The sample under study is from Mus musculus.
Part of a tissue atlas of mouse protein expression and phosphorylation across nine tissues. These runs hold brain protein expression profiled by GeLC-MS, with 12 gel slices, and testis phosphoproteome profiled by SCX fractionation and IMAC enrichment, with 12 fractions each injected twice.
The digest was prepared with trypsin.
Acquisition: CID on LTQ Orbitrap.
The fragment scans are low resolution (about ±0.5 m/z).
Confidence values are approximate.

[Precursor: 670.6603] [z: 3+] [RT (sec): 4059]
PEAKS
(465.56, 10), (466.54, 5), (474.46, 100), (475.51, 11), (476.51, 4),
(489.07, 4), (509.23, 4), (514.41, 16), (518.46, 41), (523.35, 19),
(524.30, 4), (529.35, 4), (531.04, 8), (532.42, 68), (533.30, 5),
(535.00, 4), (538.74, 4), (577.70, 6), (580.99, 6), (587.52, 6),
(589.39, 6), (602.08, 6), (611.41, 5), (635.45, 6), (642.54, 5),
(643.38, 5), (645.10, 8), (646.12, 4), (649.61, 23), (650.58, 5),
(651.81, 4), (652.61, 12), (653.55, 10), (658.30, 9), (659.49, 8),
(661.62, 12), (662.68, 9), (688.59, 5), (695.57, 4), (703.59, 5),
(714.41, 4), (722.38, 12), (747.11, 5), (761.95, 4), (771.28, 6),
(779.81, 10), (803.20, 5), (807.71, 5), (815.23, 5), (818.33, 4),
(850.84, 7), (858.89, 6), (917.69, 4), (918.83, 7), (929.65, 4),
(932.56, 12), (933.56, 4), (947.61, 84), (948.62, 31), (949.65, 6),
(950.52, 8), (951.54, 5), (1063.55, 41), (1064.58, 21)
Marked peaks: y5 = 635.45; y6 +S = 722.38; y8 +PQ = 947.61; y8^2 = 474.46; b8 = 950.52; b9 +L = 1063.55; b9^2 = 532.42; b11^2 +PQ = 645.10; b16^2 = 932.56; y8-H2O^2 = 465.56; b9-H2O^2 = 523.35; y8 iso1 = 948.62; b8 iso1 = 951.54; b9 iso1 = 1064.58
Top candidate: SSAM[Oxidation]HLC[Carbamidomethyl]FLPQSPLMFK [0.99]
Modified residues: oxidation on M4 and carbamidomethylation on C7
Elemental formula: C90H140N22O24S3
Theoretical neutral mass: 2008.9573 Da
Precursor error: +0.9 ppm
Explained intensity: 55%
Source protein: Neurobeachin (Nbea, Q9EPN1)
Position in protein: 2554-2570